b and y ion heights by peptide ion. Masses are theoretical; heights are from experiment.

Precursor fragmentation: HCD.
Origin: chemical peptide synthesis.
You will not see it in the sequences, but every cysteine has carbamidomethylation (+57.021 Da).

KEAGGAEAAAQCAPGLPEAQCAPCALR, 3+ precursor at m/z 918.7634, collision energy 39
175.119 37 y1
288.203 9 y2
308.665 6 y5++
329.182 3 b3
359.240 8 y3
386.203 12 b4
443.225 12 b5
514.262 12 b6
519.271 8 y4
616.324 60 y5
636.795 5 y11++
643.305 8 b7
687.361 36 y6
714.342 6 b8
785.379 4 b9
847.391 42 y7
975.450 24 y8
984.474 11 b11
1046.487 43 y9
1144.505 6 b12
1175.530 14 y10
1215.542 7 b13
1272.582 100 y11
1385.666 4 y12
1442.688 6 y13
1539.741 15 y14

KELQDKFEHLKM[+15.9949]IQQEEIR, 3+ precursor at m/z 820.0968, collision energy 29
175.119 62 y1
258.145 18 b2
288.203 100 y2
371.229 23 b3
417.246 22 y3
546.288 15 y4
578.293 38 b9++
595.814 44 y9++
614.314 40 b5
634.835 98 b10++
652.356 29 y10++
674.347 38 y5
698.883 71 b11++
720.885 39 y11++
742.409 17 b6
772.401 19 b12++
785.406 24 y12++
802.405 80 y6
828.943 21 b13++
858.941 20 y13++
892.972 7 b14++
915.489 60 y7
922.988 35 y14++
980.501 35 y15++
1018.520 20 b8
1044.531 22 y16++
1062.525 56 y8
1086.044 25 b17++
1101.073 45 y17++
1142.586 6 b18++
1155.579 16 b9
1165.594 26 y18++
1190.620 28 y9
1268.663 20 b10

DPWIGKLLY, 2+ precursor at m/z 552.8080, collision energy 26
182.081 52 y1
213.087 23 b2
295.165 14 y2
349.187 1 b6++
399.166 68 b3
405.729 6 b7++
408.249 3 y3
446.768 18 y7++
462.271 15 b8++
495.295 25 y8++
512.250 25 b4
536.344 4 y4
569.272 4 b5
593.366 100 y5
697.367 8 b6
706.450 49 y6
810.451 36 b7
892.529 34 y7
923.535 42 b8

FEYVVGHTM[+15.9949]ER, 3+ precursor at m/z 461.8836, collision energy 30
175.119 19 y1
277.118 58 b2
304.162 3 y2
345.155 18 y5++
373.666 33 y6++
423.200 78 y7++
440.182 4 b3
451.197 6 y3
472.735 43 y8++
552.245 20 y4
554.266 100 y9++
618.788 27 y10++
689.304 11 y5
746.325 41 y6
845.393 30 y7
944.462 4 y8

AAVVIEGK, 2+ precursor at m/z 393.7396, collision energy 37
143.081 40 b2
147.113 21 y1
204.134 100 y2
242.150 13 b3
273.168 1 y5++
333.177 59 y3
446.261 57 y4
545.329 39 y5
644.398 11 y6

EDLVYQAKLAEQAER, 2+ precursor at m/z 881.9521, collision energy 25
175.119 11 y1
245.077 5 b2
358.161 42 b3
375.199 3 y3
457.229 26 b4
503.257 18 y4
572.309 2 y10++
620.293 15 b5
632.300 15 y5
653.841 67 y11++
703.337 43 y6
748.351 4 b6
759.917 100 y13++
816.421 49 y7
817.431 21 y14++
819.388 14 b7
944.516 39 y8
1015.553 49 y9
1060.567 17 b9
1131.604 4 b10
1143.612 33 y10
1260.647 7 b11
1306.675 40 y11
1388.706 3 b12
1405.743 3 y12
1588.785 3 b14